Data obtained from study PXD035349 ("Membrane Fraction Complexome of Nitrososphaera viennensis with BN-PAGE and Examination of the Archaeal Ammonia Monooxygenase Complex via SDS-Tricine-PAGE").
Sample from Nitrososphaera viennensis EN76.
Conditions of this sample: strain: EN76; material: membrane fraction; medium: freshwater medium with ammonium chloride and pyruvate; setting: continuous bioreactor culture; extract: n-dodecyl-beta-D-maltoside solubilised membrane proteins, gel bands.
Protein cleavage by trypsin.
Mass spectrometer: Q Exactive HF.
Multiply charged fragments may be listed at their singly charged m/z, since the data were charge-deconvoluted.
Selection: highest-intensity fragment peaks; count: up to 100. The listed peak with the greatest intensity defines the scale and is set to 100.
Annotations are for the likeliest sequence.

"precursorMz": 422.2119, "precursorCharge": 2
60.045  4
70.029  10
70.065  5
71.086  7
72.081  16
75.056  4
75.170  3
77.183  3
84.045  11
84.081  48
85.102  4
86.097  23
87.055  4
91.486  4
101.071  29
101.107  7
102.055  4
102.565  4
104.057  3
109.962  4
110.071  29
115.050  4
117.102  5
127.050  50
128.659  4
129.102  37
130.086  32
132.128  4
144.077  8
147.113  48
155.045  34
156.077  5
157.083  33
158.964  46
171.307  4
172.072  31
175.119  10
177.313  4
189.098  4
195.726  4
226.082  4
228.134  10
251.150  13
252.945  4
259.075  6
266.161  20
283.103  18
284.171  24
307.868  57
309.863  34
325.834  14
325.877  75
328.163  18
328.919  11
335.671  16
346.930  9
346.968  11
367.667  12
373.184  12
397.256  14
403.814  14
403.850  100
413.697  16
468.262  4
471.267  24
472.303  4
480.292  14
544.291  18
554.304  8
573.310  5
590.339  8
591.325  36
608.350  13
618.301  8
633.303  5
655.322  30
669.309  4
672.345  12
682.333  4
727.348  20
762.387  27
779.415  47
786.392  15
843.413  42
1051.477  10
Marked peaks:
- y1 +K, 147.113
- y2 +H, 284.171
- y3 +L, 397.256
- y4 +M(+15.99), 544.291
- y5 +Q, 672.345
- y6 +N, 786.392
- b2 +GN, 172.072
- y1-H2O, 129.102
- y1-NH3, 130.086
- y2-H2O, 266.161
- y4-CH4SO, 480.292
- y5-CH4SO, 608.350
- y5-NH3, 655.322
- y5-NH3^2, 328.163
- b2-NH3, 155.045
- b3-NH3, 283.103
- a2, 144.077
- precursor-NH3^2, 413.697
- precursor, 843.413
- Imm-Q-NH3, 84.045
- Imm-K-NH3, 84.081
- Imm-L/I, 86.097
- Imm-N, 87.055
- Imm-Q, 101.071
- Imm-K, 101.107
- Imm-H, 110.071
Best candidate: GNQM(+15.99)LHK
Assignment confidence: 99%
Other contenders: -
Molecular formula: C34H58N12O11S | Calculated monoisotopic mass: 842.4069 Da | Precursor error: +2.8 ppm | Share of listed intensity explained: 41% | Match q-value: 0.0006 | Protein: ABC efflux transporter, FtsX-domain permease protein (NVIE_028560, A0A060HPR4) | Species: Nitrososphaera viennensis | Peptide ends: one end was not made by the enzyme